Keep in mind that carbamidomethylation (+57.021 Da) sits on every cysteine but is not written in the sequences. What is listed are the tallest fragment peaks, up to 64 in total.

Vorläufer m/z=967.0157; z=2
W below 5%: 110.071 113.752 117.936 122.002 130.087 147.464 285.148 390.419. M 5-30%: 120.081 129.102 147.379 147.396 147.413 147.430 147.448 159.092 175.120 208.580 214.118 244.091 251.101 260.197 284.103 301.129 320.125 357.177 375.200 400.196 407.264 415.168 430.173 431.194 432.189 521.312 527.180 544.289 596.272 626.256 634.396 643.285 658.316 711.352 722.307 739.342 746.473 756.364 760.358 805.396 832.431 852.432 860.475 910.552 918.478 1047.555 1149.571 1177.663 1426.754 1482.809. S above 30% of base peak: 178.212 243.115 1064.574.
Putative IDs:
1. VNWNEILPGFEINFIK (99%)
PTMs: none
Observed mass: 1932.017 Da
Fragment ions:
mz,ion
260.197,y2
407.264,y3
521.312,y4
634.396,y5
1064.574,y9
1177.663,y10
214.118,b2
400.196,b3
643.285,b5
756.364,b6
129.102,y1-H2O
130.087,y1-NH3
1047.555,y9-NH3
626.256,b5-NH3
739.342,b6-NH3
852.432,b7-NH3
244.091,int NE
301.129,int NW
357.177,int NEI
375.200,int INF
415.168,int NWN
430.173,int WNE
431.194,int PGFE
658.316,int PGFEIN
120.081,imm F
159.092,imm W

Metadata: Experimental condition: run type: standard; material: synthetic tryptic peptide pool. Spectra were recorded on Orbitrap Fusion ETD using HCD fragmentation. Origin: chemical peptide synthesis.